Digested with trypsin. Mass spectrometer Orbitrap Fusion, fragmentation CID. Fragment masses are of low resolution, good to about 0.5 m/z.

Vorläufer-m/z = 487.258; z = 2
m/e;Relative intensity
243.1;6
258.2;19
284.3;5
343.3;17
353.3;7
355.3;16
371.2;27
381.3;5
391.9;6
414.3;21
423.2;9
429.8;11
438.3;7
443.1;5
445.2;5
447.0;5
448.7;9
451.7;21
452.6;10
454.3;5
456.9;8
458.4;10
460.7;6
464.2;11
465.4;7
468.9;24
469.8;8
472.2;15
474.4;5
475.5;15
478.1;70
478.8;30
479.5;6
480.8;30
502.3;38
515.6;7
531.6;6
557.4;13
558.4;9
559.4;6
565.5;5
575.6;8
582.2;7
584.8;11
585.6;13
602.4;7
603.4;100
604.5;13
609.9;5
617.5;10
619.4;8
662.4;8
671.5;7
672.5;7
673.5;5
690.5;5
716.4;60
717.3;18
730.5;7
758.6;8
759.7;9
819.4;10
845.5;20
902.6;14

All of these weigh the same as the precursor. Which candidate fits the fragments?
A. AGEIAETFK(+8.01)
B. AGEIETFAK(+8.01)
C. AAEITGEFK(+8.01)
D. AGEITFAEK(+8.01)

It is D, AGEITFAEK(+8.01). Matches (b and y ions) = 10 for A, 10 for B, 4 for C and 15 for D.

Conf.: near certain
Annotated peaks: 258.2 -> b3, 284.3 -> y2, 353.3 -> b4-H2O, 355.3 -> y3, 371.2 -> b4, 454.3 -> b5-H2O, 472.2 -> b5, 478.1 -> parent-H2O++, 502.3 -> y4, 603.4 -> y5, 604.5 -> y5 iso1, 619.4 -> b6, 662.4 -> a7, 672.5 -> b7-H2O, 690.5 -> b7, 716.4 -> y6, 717.3 -> y6 iso1, 819.4 -> b8, 845.5 -> y7, 902.6 -> y8